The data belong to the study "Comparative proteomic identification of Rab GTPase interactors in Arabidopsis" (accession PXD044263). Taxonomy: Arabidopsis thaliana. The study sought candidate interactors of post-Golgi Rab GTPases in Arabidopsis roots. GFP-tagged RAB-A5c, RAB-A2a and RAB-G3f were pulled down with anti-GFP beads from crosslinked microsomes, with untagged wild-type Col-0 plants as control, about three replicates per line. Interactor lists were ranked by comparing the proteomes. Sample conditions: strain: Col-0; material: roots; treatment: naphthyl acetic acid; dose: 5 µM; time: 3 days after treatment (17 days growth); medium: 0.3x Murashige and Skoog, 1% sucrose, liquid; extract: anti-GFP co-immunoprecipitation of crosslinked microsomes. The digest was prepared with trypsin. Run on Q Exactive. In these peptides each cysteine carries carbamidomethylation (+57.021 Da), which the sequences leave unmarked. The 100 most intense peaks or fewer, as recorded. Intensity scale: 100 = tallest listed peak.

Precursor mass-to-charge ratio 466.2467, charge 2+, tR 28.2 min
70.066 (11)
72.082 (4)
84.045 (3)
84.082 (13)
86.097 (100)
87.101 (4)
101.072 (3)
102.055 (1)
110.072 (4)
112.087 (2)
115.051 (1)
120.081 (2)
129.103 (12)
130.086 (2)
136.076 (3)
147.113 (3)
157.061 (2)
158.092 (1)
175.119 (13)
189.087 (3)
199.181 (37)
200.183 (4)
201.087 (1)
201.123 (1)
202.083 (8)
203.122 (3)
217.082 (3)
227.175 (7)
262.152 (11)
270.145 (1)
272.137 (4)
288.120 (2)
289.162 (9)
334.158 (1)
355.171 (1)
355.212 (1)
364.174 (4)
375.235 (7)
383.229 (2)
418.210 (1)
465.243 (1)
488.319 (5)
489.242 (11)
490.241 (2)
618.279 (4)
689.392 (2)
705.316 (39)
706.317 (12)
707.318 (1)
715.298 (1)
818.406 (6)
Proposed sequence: LLSEAENR - 0.99
Modified residues: none | Molecular formula: C38H66N12O15 | Calculated mass: 930.4771 Da | Share of listed intensity explained: 71% | Bond coverage: 6 of 7 | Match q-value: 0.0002 | Stretches of unproven order: A5-E6
What each peak is: {"84.045": "immonium E-H2O", "86.097": "immonium L/I", "87.101": "immonium L/I isotope", "102.055": "immonium E", "112.087": "immonium R-NH3", "158.092": "y1-NH3", "175.119": "y1", "189.087": "internal SE-CO", "199.181": "a2", "200.183": "a2 isotope", "201.087": "internal EA", "201.123": "internal LS", "217.082": "internal SE", "227.175": "b2", "272.137": "y2-NH3", "288.120": "internal SEA", "289.162": "y2", "489.242": "y4", "490.241": "y4 isotope", "618.279": "y5", "705.316": "y6", "706.317": "y6 isotope", "707.318": "y6 2nd isotope", "818.406": "y7"}